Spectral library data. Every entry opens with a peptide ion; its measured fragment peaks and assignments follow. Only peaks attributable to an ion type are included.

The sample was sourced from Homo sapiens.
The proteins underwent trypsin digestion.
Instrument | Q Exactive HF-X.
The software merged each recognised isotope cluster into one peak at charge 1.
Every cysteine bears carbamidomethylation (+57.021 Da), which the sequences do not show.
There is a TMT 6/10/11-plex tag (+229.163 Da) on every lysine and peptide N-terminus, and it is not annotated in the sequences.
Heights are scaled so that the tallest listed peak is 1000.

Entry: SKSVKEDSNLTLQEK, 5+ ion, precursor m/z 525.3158
mz=101.071 ab=28 label=immonium Q
mz=230.171 ab=552 label=tag ion
mz=376.277 ab=375 label=y1
mz=487.309 ab=33 label=y2-18
mz=505.320 ab=199 label=y2
mz=615.367 ab=46 label=y3-18
mz=616.352 ab=75 label=y3-17
mz=633.377 ab=190 label=y3
mz=1217.822 ab=46 label=b5
mz=1346.865 ab=43 label=b6
mz=1461.892 ab=322 label=b7
mz=1530.912 ab=36 label=b8-18
mz=1548.928 ab=140 label=b8
mz=1634.973 ab=247 label=a9
mz=1644.952 ab=41 label=b9-18
mz=1662.967 ab=1000 label=b9
mz=1748.056 ab=153 label=a10
mz=1776.051 ab=185 label=b10
mz=1859.089 ab=292 label=b11-18
mz=1877.101 ab=69 label=b11
Match probability: 99%

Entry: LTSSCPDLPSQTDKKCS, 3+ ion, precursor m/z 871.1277
mz=133.043 ab=82 label=immonium C(cam)
mz=185.093 ab=34 label=int. PS
mz=213.087 ab=149 label=int. PD
mz=230.171 ab=581 label=tag ion
mz=248.070 ab=25 label=y2-18
mz=315.260 ab=142 label=a1
mz=326.172 ab=28 label=int. PDL
mz=343.255 ab=222 label=b1
mz=373.118 ab=43 label=int. CPD
mz=444.303 ab=117 label=b2
mz=531.335 ab=90 label=b3
mz=590.372 ab=27 label=a4
mz=600.357 ab=52 label=b4-18
mz=618.368 ab=146 label=b4
mz=623.340 ab=57 label=y3
mz=750.403 ab=134 label=a5
mz=760.389 ab=35 label=b5-18
mz=778.399 ab=266 label=b5
mz=980.599 ab=466 label=y4
mz=990.479 ab=571 label=b7
mz=1075.569 ab=33 label=a8
mz=1095.628 ab=57 label=y5
mz=1103.564 ab=143 label=b8
mz=1196.675 ab=101 label=y6
mz=1307.708 ab=32 label=y7-17
mz=1324.734 ab=50 label=y7
mz=1411.764 ab=59 label=y8
mz=1508.818 ab=642 label=y9
mz=1603.892 ab=28 label=y10-18
mz=1621.903 ab=331 label=y10
mz=1631.785 ab=43 label=b13
mz=1833.983 ab=210 label=y12
mz=1994.017 ab=27 label=y13
mz=2168.081 ab=25 label=y15
mz=2269.126 ab=60 label=y16
mz=2346.302 ab=41 label=b15
mz=2506.337 ab=29 label=b16
mz=2611.376 ab=1000 label=p
Match probability: 99%

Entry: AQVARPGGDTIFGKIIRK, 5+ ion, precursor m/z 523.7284
mz=101.071 ab=83 label=immonium Q
mz=120.081 ab=162 label=immonium F
mz=230.171 ab=1000 label=tag ion
mz=301.208 ab=74 label=b1
mz=376.277 ab=294 label=y1
mz=429.267 ab=249 label=b2
mz=528.336 ab=164 label=b3
mz=599.372 ab=86 label=b4
mz=755.474 ab=200 label=b5
mz=1081.598 ab=651 label=b9
mz=1154.651 ab=132 label=a10
mz=1155.801 ab=127 label=y6-17
mz=1172.830 ab=78 label=y6
mz=1182.646 ab=242 label=b10
mz=1302.870 ab=192 label=y7-17
mz=1319.896 ab=188 label=y7
mz=1534.028 ab=268 label=y9
mz=1763.100 ab=233 label=y12
mz=1857.078 ab=107 label=b14
mz=1860.152 ab=647 label=y13
mz=2297.393 ab=79 label=y17-17
mz=2314.420 ab=162 label=y17
Match probability: 99%

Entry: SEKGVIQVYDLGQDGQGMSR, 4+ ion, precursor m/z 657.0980
mz=101.071 ab=80 label=immonium Q
mz=136.076 ab=232 label=immonium Y
mz=158.093 ab=36 label=y1-17
mz=175.119 ab=125 label=y1
mz=186.088 ab=61 label=int. GQ
mz=230.171 ab=269 label=tag ion
mz=242.151 ab=25 label=int. IQ
mz=245.125 ab=34 label=y2-17
mz=262.152 ab=54 label=y2
mz=279.099 ab=51 label=int. YD
mz=301.115 ab=28 label=int. GQD
mz=358.136 ab=19 label=int. GQDG
mz=450.214 ab=110 label=y4
mz=578.273 ab=23 label=y5
mz=618.268 ab=22 label=y6-17
mz=635.294 ab=254 label=y6
mz=750.322 ab=133 label=y7
mz=803.505 ab=22 label=b3
mz=860.369 ab=27 label=y8-18
mz=860.526 ab=140 label=b4
mz=861.356 ab=24 label=y8-17
mz=878.381 ab=48 label=y8
mz=918.378 ab=30 label=y9-17
mz=931.600 ab=224 label=a5
mz=935.403 ab=170 label=y9
mz=959.595 ab=572 label=b5
mz=1044.685 ab=88 label=a6
mz=1048.486 ab=41 label=y10
mz=1072.679 ab=478 label=b6
mz=1163.513 ab=37 label=y11
mz=1172.744 ab=137 label=a7
mz=1200.739 ab=1000 label=b7
mz=1271.814 ab=58 label=a8
mz=1282.781 ab=20 label=b8-17
mz=1299.807 ab=255 label=b8
mz=1462.871 ab=37 label=b9
mz=1560.875 ab=31 label=b10-17
mz=1577.899 ab=413 label=b10
Match probability: 99%